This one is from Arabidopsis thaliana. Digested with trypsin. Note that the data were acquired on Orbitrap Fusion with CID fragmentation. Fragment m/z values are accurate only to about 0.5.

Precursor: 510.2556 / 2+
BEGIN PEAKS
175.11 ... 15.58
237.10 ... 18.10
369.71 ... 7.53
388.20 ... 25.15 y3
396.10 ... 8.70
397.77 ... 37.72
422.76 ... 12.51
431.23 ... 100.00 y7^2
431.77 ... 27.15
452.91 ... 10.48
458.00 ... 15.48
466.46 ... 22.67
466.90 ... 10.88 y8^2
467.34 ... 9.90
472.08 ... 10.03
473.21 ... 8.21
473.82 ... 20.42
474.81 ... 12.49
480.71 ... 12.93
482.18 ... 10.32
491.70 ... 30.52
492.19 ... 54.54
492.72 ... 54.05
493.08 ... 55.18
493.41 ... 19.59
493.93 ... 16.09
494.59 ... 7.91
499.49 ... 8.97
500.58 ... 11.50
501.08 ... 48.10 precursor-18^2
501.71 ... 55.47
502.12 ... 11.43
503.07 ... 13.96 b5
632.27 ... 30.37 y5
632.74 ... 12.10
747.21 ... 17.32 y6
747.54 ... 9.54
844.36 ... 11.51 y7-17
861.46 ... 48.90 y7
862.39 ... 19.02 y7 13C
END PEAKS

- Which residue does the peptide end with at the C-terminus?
  That is lysine (K).

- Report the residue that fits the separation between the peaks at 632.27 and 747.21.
  Between the peaks lies a gap of 114.94, matching aspartate (D), for which the residue mass is 115.03.

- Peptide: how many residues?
  The peptide has 9 residues.

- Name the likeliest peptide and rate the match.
  SANDDELKK - 99%

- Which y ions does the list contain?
  y3, y5, y6, y7 and y8.